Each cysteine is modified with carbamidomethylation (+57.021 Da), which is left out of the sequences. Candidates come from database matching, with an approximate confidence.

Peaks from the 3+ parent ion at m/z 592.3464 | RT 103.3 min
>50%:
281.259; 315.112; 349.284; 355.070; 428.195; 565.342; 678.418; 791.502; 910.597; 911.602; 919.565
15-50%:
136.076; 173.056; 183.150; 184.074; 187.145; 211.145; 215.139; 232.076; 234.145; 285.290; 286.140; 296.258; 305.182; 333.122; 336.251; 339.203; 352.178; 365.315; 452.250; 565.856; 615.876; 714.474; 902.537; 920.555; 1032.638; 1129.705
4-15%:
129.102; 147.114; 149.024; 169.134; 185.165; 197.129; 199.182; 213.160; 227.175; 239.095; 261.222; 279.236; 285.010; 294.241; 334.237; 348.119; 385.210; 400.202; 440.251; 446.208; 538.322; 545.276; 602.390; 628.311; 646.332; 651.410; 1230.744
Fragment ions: 147.114 = y1 +K | 234.145 = y2 +S | 305.182 = y3 +A | 452.250 = y4 +F | 565.342 = y5 +L | 678.418 = y6 +L | 791.502 = y7 +L | 919.565 = y8 +Q | 1032.638 = y9 +L | 1129.705 = y10 +P | 1230.744 = y11 +T | 615.876 = y11^2 | 232.076 = b2 +[+43.0058]-GM | 333.122 = b3 +T | 446.208 = b4 +L | 545.276 = b5 +V | 646.332 = b6 +T | 129.102 = y1-H2O | 902.537 = y8-NH3 | 315.112 = b3-H2O | 428.195 = b4-H2O | 628.311 = b6-H2O | 183.150 = int. PL-CO | 185.165 = int. LV-CO | 187.145 = int. TL-CO | 197.129 = int. TL-H2O | 199.182 = int. LL-CO | 211.145 = int. PL | 213.160 = int. LV | 215.139 = int. TL | 227.175 = int. LL | 339.203 = int. PLQ | 440.251 = int. TPLQ
Match: [+43.0058]-GMTLVTPLQLLLFASK (confidence 0.99)
Elemental formula: C82H139N19O22S
Monoisotopic mass: 1774.0063 Da
Precursor mass error: +6.2 ppm
Matched intensity: 56%
Organism: Homo sapiens

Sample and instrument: Source species: Homo sapiens. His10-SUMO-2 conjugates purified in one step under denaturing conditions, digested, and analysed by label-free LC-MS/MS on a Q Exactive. Sample details: strain: U2OS; treatment: hydroxyurea; time: 24 h; extract: His10-SUMO-2 conjugate purification (denaturing). The protein sample was treated with trypsin for digestion. The fragments were produced by HCD.